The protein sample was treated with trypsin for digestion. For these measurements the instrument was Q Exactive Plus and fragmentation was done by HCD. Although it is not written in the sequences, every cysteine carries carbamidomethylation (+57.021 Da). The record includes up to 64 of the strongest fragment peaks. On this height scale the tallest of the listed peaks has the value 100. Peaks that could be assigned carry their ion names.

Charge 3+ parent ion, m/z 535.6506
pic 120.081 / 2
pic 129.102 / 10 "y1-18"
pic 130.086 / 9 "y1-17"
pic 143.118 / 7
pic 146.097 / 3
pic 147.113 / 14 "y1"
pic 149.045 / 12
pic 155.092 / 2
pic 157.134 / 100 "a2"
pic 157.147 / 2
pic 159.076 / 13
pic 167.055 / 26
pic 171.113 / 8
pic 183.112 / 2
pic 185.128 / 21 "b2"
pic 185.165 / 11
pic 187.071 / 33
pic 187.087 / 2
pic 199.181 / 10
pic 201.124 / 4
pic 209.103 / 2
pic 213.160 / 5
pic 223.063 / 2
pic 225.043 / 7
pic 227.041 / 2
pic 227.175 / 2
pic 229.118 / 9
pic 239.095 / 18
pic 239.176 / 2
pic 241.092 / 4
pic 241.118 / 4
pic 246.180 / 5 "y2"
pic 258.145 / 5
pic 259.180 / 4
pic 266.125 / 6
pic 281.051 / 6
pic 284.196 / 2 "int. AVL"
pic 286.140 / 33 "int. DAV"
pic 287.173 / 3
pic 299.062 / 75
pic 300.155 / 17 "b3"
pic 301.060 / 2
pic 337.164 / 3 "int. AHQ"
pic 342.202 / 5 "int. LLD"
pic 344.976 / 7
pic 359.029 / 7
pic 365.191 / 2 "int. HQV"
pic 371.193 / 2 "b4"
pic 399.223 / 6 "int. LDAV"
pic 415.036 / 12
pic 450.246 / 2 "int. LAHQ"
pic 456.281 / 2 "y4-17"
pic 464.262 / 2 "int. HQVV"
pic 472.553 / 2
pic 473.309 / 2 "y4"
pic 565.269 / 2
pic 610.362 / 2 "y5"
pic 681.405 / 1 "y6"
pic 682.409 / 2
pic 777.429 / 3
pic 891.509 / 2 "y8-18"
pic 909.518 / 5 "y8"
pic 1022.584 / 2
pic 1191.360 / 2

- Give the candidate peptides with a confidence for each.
  ALDAVLLDLAHQVVK [99%]

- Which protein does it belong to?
  Arginine biosynthesis bifunctional protein ArgJ (argJ, A0ABX6EEW3, Methylocystis rosea), residues 270 to 284.

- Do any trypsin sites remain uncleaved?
  No missed sites.

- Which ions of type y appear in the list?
  y1, y2, y4, y5, y6 and y8.

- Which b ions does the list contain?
  b2, b3 and b4.